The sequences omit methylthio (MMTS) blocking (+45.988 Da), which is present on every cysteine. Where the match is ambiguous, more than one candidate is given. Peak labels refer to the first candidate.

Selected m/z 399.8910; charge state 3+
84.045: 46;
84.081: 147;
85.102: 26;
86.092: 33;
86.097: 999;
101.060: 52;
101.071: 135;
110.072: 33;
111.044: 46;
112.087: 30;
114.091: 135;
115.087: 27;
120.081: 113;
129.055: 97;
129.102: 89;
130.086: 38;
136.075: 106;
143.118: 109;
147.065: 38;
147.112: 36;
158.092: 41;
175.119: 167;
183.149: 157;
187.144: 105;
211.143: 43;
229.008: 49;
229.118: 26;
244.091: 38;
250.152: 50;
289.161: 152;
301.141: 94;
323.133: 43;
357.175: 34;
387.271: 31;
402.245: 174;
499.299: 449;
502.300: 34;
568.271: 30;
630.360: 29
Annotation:
m/z 175.119: y1 +R
m/z 289.161: y3 +GG
m/z 402.245: y4 +L
m/z 499.299: y5 +P
m/z 250.152: y5++
m/z 229.118: b2 +LD
m/z 357.175: b3 +Q
m/z 158.092: y1-NH3
m/z 568.271: b5-H2O
m/z 183.149: LP-CO internal
m/z 211.143: LP internal
m/z 244.091: DQ internal
m/z 84.045: imm. Q-NH3
m/z 86.097: imm. L/I
m/z 101.071: imm. Q
m/z 112.087: imm. R-NH3
Candidate peptides:
1) LDQQTLPLGGR 0.99
Theoretical neutral mass: 1196.6513 Da
Precursor error: -0.1 ppm
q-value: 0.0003
Precursor neutral mass: 1196.651 Da

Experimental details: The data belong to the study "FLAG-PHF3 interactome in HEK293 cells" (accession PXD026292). The sample analysed here came from Homo sapiens. Sample details: strain: HEK293T; material: cells (anti-FLAG immunoprecipitate); treatment: empty vector control; time: 48 h after transfection; extract: glycine eluate, trypsin digest. Enzyme used for proteolysis: trypsin. For these measurements the instrument was Q Exactive and fragmentation was done by HCD.